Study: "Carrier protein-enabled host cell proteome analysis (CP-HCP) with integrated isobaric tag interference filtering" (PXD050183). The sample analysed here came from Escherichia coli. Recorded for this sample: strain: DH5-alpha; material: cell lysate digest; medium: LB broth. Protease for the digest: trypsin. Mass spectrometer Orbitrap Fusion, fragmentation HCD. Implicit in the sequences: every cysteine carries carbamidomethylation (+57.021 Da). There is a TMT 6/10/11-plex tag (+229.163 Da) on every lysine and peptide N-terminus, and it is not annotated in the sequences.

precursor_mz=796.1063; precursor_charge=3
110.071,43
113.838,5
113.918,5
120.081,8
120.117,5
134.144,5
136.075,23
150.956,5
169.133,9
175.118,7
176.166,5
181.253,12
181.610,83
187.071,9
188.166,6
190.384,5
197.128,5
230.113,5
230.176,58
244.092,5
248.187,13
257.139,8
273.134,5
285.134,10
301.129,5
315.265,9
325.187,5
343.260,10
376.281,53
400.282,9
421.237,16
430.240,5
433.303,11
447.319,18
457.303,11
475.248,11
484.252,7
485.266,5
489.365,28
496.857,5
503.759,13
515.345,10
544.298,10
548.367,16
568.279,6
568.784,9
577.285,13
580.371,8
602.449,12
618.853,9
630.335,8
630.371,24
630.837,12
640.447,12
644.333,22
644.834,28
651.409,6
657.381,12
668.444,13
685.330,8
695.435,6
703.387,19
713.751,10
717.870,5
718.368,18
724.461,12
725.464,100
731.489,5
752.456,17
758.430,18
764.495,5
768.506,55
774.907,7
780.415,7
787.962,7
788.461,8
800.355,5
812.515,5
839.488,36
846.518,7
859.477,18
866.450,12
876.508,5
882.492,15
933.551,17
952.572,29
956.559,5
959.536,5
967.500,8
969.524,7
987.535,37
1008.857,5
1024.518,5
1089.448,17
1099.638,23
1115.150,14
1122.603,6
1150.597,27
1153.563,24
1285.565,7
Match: LTADQTQYHFLSGFTAK
Estimated probability: 99%
Other possibilities: none in contention
PTMs: only the fixed ones; Molecular formula: C104[13C]8H170N24[15N]2O31; Monoisotopic mass: 2385.2734 Da; Explained intensity: 35%; Bond coverage: 15 of 16; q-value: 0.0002; Species: Escherichia coli
Annotated peaks:
110.071  imm(H)
120.081  imm(F)
136.075  imm(Y)
315.265  a1
343.260  b1
376.281  y1
447.319  y2
515.345  b3
548.367  y3
618.853  y9(2+)
630.371  b4
644.333  b9(2+)
644.834  b9(2+) 13C
695.435  y4
717.870  b10(2+)
752.456  y5
758.430  b5
839.488  y6
859.477  b6
952.572  y7
959.536  a7
969.524  b7-18
987.535  b7
1099.638  y8
1122.603  a8
1150.597  b8